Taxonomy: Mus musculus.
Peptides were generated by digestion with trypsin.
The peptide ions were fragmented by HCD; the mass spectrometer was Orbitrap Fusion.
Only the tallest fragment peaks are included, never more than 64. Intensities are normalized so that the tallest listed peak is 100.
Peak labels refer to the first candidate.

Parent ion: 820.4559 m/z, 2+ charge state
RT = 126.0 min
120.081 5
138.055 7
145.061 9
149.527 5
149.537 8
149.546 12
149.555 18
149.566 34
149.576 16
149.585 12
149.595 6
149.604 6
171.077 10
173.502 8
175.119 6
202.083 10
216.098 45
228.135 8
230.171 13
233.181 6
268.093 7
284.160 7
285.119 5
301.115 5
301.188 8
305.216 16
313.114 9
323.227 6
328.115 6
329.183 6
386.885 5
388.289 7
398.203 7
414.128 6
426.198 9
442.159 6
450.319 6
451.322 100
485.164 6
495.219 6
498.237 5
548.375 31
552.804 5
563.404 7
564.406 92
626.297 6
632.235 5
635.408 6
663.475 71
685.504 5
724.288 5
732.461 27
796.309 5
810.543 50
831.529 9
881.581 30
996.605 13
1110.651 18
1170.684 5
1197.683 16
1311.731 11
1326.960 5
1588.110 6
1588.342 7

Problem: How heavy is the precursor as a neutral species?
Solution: M = (m/z − 1.00728) × 2 = 1638.897 Da.

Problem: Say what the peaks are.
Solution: 120.081 (immonium F), 145.061 (b2), 202.083 (internal-NS), 216.098 (b3), 228.135 (internal-LN), 301.115 (internal-NDA), 301.188 (a4), 305.216 (whole tag), 329.183 (b4), 426.198 (b5-NH3), 451.322 (y1), 564.406 (y2), 626.297 (b7-H2O), 663.475 (y3), 810.543 (y4), 881.581 (y5), 996.605 (y6), 1110.651 (y7), 1197.683 (y8), 1311.731 (y9)

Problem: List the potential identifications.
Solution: SGALNSNDAFVLK(tmtpro)
Est. probability: 0.99

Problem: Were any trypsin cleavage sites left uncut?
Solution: The peptide contains none.

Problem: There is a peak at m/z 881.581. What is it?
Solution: The peak at m/z 881.581 belongs to y5, i.e. the last 5 residues (AFVLK), charge 1+.

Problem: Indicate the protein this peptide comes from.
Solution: Gelsolin (Gsn, P13020), residues 583 to 595.